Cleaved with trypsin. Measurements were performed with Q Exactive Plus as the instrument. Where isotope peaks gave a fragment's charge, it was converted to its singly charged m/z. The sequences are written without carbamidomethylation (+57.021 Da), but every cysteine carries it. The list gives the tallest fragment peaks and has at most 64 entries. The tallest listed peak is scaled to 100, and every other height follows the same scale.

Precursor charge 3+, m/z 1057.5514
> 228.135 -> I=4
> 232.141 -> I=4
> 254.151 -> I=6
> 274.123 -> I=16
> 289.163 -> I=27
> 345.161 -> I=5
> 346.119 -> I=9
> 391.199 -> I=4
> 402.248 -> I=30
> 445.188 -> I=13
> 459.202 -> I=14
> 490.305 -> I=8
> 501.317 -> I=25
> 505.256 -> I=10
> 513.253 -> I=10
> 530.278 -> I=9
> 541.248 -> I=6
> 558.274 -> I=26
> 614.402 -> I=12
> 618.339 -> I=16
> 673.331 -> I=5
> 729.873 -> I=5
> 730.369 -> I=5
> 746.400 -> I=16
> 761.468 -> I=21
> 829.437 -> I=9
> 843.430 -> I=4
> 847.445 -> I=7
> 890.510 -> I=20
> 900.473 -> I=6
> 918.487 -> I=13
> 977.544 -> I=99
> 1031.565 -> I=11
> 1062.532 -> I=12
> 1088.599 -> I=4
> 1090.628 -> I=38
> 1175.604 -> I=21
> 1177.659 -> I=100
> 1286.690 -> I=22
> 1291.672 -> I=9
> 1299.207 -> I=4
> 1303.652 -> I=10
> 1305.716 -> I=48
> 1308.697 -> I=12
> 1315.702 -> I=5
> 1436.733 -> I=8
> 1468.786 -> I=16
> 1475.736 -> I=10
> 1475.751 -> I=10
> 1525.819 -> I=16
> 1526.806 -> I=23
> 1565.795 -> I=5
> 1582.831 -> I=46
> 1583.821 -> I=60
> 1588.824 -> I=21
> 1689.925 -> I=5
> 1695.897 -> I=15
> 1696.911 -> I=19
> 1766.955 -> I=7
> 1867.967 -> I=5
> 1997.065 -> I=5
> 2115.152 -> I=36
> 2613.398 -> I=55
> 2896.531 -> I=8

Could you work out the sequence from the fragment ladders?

The precursor at m/z 1057.5514, charge 3+, has a neutral mass of 3169.632 Da.

y ions in order from the C-terminus, measured from water plus a proton (19.018):
y2 232.141: +213.123 = a mass that would fit G + R, or N + V
y3 289.163: +57.022 = G
y4 402.248: +113.085 = L/I
y5 501.317: +99.069 = V
y6 614.402: +113.085 = L/I
y7 761.468: +147.066 = F
y8 890.510: +129.042 = E
y9 977.544: +87.034 = S
y10 1090.628: +113.084 = L/I
y11 1177.659: +87.031 = S
y12 1305.716: +128.057 = Q
y13 1468.786: +163.070 = Y
y14 1525.819: +57.033 = G
y15 1582.831: +57.012 = G
y16 1695.897: +113.066 = L/I
From the last y ion to the whole peptide (MH+): 1474.74 = a stretch of undetermined residues

b ladder from the N-terminus, baseline proton = 1.007:
b2 274.123: +273.116 = a mass that would fit C(+57.02) + L/I, or S + W
b3 345.161: +71.038 = A
b4 459.202: +114.041 = N
b5 558.274: +99.072 = V
b(n) 1062.532: +504.258 = a stretch of undetermined residues
b(n) 1175.604: +113.072 = L/I
b(n) 1303.652: +128.048 = Q
b(n) 1475.736: +172.084 = a mass that would fit A + T
b(n) 1588.824: +113.088 = L/I

These singly charged ions give only part of the sequence: <gap 273.116>ANV<gap 504.258>LQ<gap 172.084>LGGYQSLSEFLVLG<gap 213.123>. Read L as L or I.

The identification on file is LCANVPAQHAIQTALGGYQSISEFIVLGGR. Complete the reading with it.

273.116 = LC[Carbamidomethyl] (calculated 273.115)
504.258 = PAQHA (calculated 504.244)
172.084 = TA (calculated 172.085)
213.123 = GR (calculated 213.123)
Calculated mass 3169.634 Da; observed 3169.632 Da.

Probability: 99%
Fragment ions: 228.14 [int(LGG)], 232.14 [y2], 274.12 [b2], 289.16 [y3], 345.16 [b3], 346.12 [int(CAN)], 391.20 [int(LGGY)], 402.25 [y4], 445.19 [int(CANV)], 459.20 [b4], 501.32 [y5], 505.26 [int(PAQHA)], 530.28 [a5], 541.25 [b5-NH3], 558.27 [b5], 614.40 [y6], 618.34 [int(PAQHAI)], 729.87 [b14-NH3²⁺], 730.37 [b14-NH3²⁺+i], 761.47 [y7], 843.43 [b17-NH3²⁺], 890.51 [y8], 977.54 [y9], 1062.53 [b10], 1090.63 [y10], 1175.60 [b11], 1177.66 [y11], 1303.65 [b12], 1305.72 [y12], 1468.79 [y13], 1475.74 [b14], 1525.82 [y14], 1565.80 [y15-NH3], 1582.83 [y15], 1583.82 [y15+i], 1588.82 [b15], 1695.90 [y16], 1696.91 [y16+i], 1766.96 [y17], 2613.40 [y25]